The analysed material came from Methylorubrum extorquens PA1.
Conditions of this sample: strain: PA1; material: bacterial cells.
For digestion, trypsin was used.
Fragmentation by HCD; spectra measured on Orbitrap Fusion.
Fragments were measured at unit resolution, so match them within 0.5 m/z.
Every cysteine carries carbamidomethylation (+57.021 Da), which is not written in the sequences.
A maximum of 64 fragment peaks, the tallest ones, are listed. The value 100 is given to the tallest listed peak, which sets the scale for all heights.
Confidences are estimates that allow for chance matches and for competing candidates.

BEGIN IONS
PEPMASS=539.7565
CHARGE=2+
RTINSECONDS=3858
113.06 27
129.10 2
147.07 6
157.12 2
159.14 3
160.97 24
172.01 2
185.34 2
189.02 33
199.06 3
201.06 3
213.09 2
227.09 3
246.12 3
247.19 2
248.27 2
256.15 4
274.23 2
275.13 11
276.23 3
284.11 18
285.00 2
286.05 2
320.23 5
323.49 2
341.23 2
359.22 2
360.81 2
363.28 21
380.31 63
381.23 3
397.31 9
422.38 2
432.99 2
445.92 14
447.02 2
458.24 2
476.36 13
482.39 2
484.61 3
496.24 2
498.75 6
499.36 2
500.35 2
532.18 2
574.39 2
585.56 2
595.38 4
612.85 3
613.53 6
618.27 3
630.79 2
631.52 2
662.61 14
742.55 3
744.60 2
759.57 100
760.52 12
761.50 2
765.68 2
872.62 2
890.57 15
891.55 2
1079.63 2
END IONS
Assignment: GMMPWISEK
Conf.: very strong
Precursor mass error: -0.3 ppm
Intensity explained: 62%
Bonds covered: 7 of 8
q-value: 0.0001
Source protein: Ketol-acid reductoisomerase (NADP(+)) (ilvC, A9VZF3)
Species: Methylorubrum extorquens
Observed mass: 1077.498 Da
Peaks accounted for:
147.07,y1+
276.23,y2+
363.28,y3+
476.36,y4+
662.61,y5+
759.57,y6+
380.31,y6++
890.57,y7+
445.92,y7++
189.02,b2+
320.23,b3+
129.10,y1-H2O+
742.55,y6-NH3+
872.62,y7-H2O+
159.14,imm. W
760.52,y6+ iso1
891.55,y7+ iso1